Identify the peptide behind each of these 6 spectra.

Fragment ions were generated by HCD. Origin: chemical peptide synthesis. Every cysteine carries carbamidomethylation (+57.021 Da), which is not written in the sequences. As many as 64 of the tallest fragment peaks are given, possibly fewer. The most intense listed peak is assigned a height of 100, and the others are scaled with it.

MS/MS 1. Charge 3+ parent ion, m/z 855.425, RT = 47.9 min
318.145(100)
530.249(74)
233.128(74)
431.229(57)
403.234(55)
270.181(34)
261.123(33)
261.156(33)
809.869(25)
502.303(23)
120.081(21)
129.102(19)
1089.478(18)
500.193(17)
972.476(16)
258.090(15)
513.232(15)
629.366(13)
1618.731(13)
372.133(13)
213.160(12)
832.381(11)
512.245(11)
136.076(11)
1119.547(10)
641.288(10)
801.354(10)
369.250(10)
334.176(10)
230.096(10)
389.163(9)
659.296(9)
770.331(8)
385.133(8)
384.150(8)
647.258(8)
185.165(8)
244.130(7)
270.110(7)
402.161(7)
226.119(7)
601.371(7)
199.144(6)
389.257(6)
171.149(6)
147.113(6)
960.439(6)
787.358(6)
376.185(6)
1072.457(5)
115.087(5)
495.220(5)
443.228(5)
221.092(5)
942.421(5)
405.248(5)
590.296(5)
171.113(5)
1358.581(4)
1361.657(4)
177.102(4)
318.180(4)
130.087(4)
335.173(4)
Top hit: PYGLVVLGFPCNQFGKQEPGDNK - very high, 99%
PTMs: only the fixed ones
Neutral mass: 2563.253 Da
Interpreted peaks: {"147.113": "y1", "261.156": "y2", "376.185": "y3", "659.296": "y6", "787.358": "y7", "972.476": "y9", "1119.547": "y10", "1361.657": "y12", "1618.731": "y14", "809.869": "y14++", "261.123": "b2", "318.145": "b3", "431.229": "b4", "629.366": "b6", "129.102": "y1-H2O", "130.087": "y1-NH3", "244.130": "y2-NH3", "512.245": "y5-H2O", "513.232": "y5-NH3", "641.288": "y6-H2O", "770.331": "y7-NH3", "801.354": "y14-NH3++", "233.128": "a2", "403.234": "a4", "601.371": "a6", "171.113": "int. GL", "171.149": "int. VV-CO", "185.165": "int. LV-CO", "199.144": "int. VV", "213.160": "int. LV", "221.092": "int. YG", "230.096": "int. PC-CO", "258.090": "int. PC", "270.110": "int. PGD", "270.181": "int. GLV", "318.180": "int. LGF", "334.176": "int. YGL", "369.250": "int. GLVV", "372.133": "int. PCN", "384.150": "int. PGDN", "443.228": "int. GKQE", "500.193": "int. PCNQ", "647.258": "int. PCNQF", "120.081": "immonium F", "136.076": "immonium Y"}

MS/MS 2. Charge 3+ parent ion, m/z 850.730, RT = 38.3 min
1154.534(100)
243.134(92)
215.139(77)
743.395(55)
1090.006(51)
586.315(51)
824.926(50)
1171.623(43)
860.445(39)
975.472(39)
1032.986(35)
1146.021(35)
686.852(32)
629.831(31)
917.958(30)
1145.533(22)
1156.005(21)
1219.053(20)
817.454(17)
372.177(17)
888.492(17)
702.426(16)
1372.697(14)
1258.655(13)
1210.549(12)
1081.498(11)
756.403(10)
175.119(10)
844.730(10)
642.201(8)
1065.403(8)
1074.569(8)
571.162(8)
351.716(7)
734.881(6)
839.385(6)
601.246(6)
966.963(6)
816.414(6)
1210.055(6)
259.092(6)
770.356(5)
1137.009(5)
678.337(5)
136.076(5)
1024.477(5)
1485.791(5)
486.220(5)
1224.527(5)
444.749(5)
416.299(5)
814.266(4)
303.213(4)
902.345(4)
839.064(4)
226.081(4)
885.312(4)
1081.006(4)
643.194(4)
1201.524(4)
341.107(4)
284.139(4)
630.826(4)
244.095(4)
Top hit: LEENDDDAYLNSPWADNTALKR - very high, 99%
PTMs: none
Neutral mass: 2549.168 Da
Interpreted peaks: {"175.119": "y1", "303.213": "y2", "416.299": "y3", "702.426": "y6", "351.716": "y6++", "817.454": "y7", "888.492": "y8", "444.749": "y8++", "1074.569": "y9", "1171.623": "y10", "586.315": "y10++", "1258.655": "y11", "629.831": "y11++", "1372.697": "y12", "686.852": "y12++", "1485.791": "y13", "743.395": "y13++", "824.926": "y14++", "860.445": "y15++", "917.958": "y16++", "975.472": "y17++", "1032.986": "y18++", "1090.006": "y19++", "1154.534": "y20++", "1219.053": "y21++", "243.134": "b2", "372.177": "b3", "486.220": "b4", "601.246": "b5", "902.345": "b8", "1065.403": "b9", "678.337": "y12-NH3++", "734.881": "y13-NH3++", "816.414": "y14-NH3++", "966.963": "y17-NH3++", "1024.477": "y18-NH3++", "1081.006": "y19-H2O++", "1081.498": "y19-NH3++", "1145.533": "y20-H2O++", "1146.021": "y20-NH3++", "1210.055": "y21-H2O++", "885.312": "b8-NH3", "215.139": "a2", "844.730": "precursor-H2O+++", "226.081": "int. EN-H2O", "244.095": "int. EN", "259.092": "int. EE", "284.139": "int. PW", "136.076": "immonium Y", "1210.549": "y21-H2O++ M+1"}

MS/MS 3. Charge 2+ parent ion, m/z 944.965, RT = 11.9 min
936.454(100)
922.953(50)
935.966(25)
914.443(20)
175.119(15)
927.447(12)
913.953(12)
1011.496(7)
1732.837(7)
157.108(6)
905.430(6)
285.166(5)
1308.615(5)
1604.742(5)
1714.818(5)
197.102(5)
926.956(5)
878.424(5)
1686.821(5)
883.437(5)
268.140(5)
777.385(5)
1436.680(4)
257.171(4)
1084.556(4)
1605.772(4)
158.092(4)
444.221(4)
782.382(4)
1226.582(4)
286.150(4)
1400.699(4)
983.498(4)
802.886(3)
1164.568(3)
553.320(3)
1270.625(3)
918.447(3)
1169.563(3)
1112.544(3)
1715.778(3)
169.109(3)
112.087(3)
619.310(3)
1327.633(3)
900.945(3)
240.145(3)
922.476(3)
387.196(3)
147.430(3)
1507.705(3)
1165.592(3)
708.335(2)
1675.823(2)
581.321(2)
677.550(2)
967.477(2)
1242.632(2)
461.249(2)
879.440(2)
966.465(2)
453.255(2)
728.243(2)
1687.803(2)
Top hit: RGAPAGAGSGTQTGTGTGTGAR - very high, 99%
PTMs: none
Neutral mass: 1887.915 Da
Interpreted peaks: {"175.119": "y1", "461.249": "y5", "619.310": "y7", "777.385": "y9", "878.424": "y10", "1164.568": "y13", "1308.615": "y15", "1436.680": "y17", "1507.705": "y18", "1604.742": "y19", "802.886": "y19++", "1675.823": "y20", "1732.837": "y21", "285.166": "b3", "453.255": "b5", "581.321": "b7", "782.382": "b10", "883.437": "b11", "1011.496": "b12", "1112.544": "b13", "1169.563": "b14", "1270.625": "b15", "1327.633": "b16", "1714.818": "b21", "157.108": "y1-H2O", "158.092": "y1-NH3", "286.150": "y3-NH3", "387.196": "y4-NH3", "444.221": "y5-NH3", "1715.778": "y21-NH3", "197.102": "b2-NH3", "268.140": "b3-NH3", "708.335": "b9-NH3", "257.171": "a3", "553.320": "a7", "983.498": "a12", "1084.556": "a13", "1686.821": "a21", "935.966": "precursor-H2O++", "936.454": "precursor-NH3++", "112.087": "immonium R-NH3"}

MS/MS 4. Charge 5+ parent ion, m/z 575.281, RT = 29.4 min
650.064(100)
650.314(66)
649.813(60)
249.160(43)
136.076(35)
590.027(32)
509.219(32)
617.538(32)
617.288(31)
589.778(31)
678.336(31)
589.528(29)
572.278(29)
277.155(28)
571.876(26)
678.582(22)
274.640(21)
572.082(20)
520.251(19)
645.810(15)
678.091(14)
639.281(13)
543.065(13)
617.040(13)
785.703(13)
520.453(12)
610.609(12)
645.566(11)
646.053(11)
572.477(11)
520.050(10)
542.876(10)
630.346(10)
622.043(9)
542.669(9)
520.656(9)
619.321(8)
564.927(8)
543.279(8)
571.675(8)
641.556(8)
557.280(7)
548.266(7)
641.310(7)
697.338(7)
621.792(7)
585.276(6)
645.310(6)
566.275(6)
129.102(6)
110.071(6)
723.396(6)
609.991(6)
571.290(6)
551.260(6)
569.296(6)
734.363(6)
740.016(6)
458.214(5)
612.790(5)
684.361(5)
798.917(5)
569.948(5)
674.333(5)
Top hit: YLLQHQFIHTGEKPYPCPDCGRR - high, 90%
PTMs: only the fixed ones
Neutral mass: 2871.369 Da
Interpreted peaks: {"548.266": "y4", "274.640": "y4++", "509.219": "y8++", "639.281": "y10++", "564.927": "y14+++", "610.609": "y15+++", "697.338": "y17+++", "740.016": "y18+++", "785.703": "y19+++", "520.050": "y21^5", "542.669": "y22^5", "277.155": "b2", "734.363": "b12++", "619.321": "b15+++", "249.160": "a2", "571.675": "precursor-H2O^5", "571.876": "precursor-NH3^5", "110.071": "immonium H", "136.076": "immonium Y", "520.251": "y21^5 M+1", "520.453": "y21^5 M+2", "520.656": "y21^5 M+3", "572.082": "precursor-NH3^5 M+1", "572.278": "precursor-NH3^5 M+2", "572.477": "precursor-NH3^5 M+3"}

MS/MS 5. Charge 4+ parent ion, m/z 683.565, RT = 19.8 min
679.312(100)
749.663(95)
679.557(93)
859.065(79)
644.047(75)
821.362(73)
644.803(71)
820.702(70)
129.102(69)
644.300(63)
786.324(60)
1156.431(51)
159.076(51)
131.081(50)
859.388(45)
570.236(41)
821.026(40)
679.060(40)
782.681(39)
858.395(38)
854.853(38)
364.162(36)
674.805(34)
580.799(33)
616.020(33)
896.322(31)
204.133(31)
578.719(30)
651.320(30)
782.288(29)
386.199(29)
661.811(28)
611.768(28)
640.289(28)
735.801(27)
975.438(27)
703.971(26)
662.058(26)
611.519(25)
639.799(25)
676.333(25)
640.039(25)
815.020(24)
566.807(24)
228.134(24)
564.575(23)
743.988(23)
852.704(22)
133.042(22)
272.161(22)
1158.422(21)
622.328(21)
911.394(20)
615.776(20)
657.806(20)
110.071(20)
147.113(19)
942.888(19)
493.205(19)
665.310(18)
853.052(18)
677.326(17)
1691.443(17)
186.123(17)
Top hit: SALNVHCKLHTGEKPYNCEECGK - very high, 99%
PTMs: only the fixed ones
Neutral mass: 2730.231 Da
Interpreted peaks: {"147.113": "y1", "204.133": "y2", "364.162": "y3", "493.205": "y4", "782.288": "y6", "896.322": "y7", "1156.431": "y9", "578.719": "y9++", "735.801": "y12++", "786.324": "y13++", "854.853": "y14++", "570.236": "y14+++", "911.394": "y15++", "975.438": "y16++", "703.971": "y17+++", "749.663": "y18+++", "782.681": "y19+++", "820.702": "y20+++", "615.776": "y20++++", "858.395": "y21+++", "644.047": "y21++++", "159.076": "b2", "272.161": "b3", "386.199": "b4", "622.328": "b6", "580.799": "b10++", "129.102": "y1-H2O", "186.123": "y2-H2O", "651.320": "b12-NH3++", "131.081": "a2", "679.060": "precursor-H2O++++", "679.312": "precursor-NH3++++", "228.134": "int. LN", "110.071": "immonium H", "133.042": "immonium C(cam)", "644.300": "y21++++ M+1", "679.557": "precursor-NH3++++ M+1"}

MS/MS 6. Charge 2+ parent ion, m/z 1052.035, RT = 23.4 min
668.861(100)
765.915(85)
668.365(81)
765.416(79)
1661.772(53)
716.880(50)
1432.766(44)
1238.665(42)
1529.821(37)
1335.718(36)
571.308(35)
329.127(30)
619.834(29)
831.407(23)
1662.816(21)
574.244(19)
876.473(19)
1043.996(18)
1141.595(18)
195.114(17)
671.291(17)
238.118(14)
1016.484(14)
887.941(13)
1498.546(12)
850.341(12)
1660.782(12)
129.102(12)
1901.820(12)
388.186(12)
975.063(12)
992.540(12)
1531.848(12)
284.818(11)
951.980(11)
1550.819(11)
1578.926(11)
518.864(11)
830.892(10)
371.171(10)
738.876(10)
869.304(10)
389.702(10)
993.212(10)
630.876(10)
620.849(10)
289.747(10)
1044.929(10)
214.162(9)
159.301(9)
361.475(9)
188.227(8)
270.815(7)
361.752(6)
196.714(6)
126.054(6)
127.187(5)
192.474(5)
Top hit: SDKGDAPPPPPPAPGPGAPGPAR - high, 90%
PTMs: none
Neutral mass: 2102.055 Da
Interpreted peaks: {"876.473": "y10", "1141.595": "y13", "571.308": "y13++", "1238.665": "y14", "619.834": "y14++", "1335.718": "y15", "668.365": "y15++", "1432.766": "y16", "716.880": "y16++", "1529.821": "y17", "765.416": "y17++", "388.186": "b4", "574.244": "b6", "671.291": "b7", "195.114": "int. PP", "668.861": "y15++ M+1", "765.915": "y17++ M+1"}